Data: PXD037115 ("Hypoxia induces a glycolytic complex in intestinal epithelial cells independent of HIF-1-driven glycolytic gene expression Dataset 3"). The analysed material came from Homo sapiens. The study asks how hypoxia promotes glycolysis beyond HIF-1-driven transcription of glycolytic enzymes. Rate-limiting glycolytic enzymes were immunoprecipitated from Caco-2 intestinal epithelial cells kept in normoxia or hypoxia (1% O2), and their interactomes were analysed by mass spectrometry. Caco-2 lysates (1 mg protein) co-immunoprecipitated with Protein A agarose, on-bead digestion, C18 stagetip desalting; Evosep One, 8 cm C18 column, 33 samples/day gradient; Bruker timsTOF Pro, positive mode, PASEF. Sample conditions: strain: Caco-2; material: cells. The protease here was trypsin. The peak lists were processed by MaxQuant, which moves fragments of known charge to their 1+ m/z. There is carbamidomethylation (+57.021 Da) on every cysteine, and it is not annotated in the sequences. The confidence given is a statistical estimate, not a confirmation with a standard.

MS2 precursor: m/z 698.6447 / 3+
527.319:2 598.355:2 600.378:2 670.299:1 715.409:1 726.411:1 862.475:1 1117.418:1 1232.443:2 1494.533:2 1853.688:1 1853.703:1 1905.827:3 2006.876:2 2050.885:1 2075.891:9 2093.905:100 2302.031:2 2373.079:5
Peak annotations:
600.378 → y(5)
715.409 → y(6) +D
862.475 → y(7) +F
1905.827 → y(17)
2006.876 → y(18) +T
1117.418 → b(11)
1232.443 → b(12) +D
1494.533 → b(14) +FD
2093.905 → precursor
Best hit: STNGDTFLGGEDFDQALLR with a potassium ion in place of a proton (+37.956 Da); the site is not settled (0.40)